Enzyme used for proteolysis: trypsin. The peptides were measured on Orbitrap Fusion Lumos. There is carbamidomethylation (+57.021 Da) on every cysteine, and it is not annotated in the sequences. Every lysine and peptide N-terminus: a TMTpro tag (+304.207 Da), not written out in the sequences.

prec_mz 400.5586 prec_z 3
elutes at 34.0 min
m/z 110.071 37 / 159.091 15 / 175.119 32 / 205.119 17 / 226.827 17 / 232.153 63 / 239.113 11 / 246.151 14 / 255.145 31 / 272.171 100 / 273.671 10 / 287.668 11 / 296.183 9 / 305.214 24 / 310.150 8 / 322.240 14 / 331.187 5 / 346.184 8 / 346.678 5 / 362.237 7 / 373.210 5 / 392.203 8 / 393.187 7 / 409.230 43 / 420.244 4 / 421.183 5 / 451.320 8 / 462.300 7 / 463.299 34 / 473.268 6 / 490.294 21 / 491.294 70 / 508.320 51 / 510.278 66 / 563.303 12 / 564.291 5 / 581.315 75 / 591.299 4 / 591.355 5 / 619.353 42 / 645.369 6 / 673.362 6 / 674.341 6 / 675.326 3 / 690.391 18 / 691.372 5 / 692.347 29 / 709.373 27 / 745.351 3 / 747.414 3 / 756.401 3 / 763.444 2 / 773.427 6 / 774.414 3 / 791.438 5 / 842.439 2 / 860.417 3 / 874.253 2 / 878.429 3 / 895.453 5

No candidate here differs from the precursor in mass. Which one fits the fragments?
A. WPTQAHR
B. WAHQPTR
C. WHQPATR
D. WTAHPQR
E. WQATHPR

Answer: E
How many b and y ions does each candidate match? 3 for A, 3 for B, 4 for C, 3 for D and 11 for E.

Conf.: 99%
Assigned peaks: 175.119 -> y1, 272.171 -> y2, 409.230 -> y3, 205.119 -> y3++, 510.278 -> y4, 581.315 -> y5, 709.373 -> y6, 491.294 -> b1, 619.353 -> b2, 690.391 -> b3, 791.438 -> b4, 255.145 -> y2-NH3, 392.203 -> y3-NH3, 563.303 -> y5-H2O, 564.291 -> y5-NH3, 692.347 -> y6-NH3, 346.184 -> y6-H2O++, 346.678 -> y6-NH3++, 673.362 -> b3-NH3, 773.427 -> b4-H2O, 774.414 -> b4-NH3, 463.299 -> a1, 591.355 -> a2, 763.444 -> a4, 239.113 -> int TH, 310.150 -> int ATH, 110.071 -> H immonium, 159.091 -> W immonium, 305.214 -> intact tag